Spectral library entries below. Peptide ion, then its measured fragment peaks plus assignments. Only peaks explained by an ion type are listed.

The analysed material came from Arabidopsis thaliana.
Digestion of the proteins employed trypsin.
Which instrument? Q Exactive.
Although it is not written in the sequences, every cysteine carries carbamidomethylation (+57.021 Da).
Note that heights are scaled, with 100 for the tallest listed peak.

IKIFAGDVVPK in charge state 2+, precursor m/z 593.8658
537.320 29 y10²⁺
614.351 12 y6
685.388 27 y7
832.467 74 y8
844.494 10 b8
943.567 14 b9
945.544 100 y9
How sure: secure, 99%

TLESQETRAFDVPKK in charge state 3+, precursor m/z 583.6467
372.255 13 y3
471.327 12 y4
531.310 3 y9²⁺
595.832 3 y10²⁺
659.859 4 y11²⁺
694.373 2 y12-H2O²⁺
703.381 36 y12²⁺
758.889 19 y13-H2O²⁺
767.901 100 y13²⁺
824.443 10 y14²⁺
How sure: secure, 99%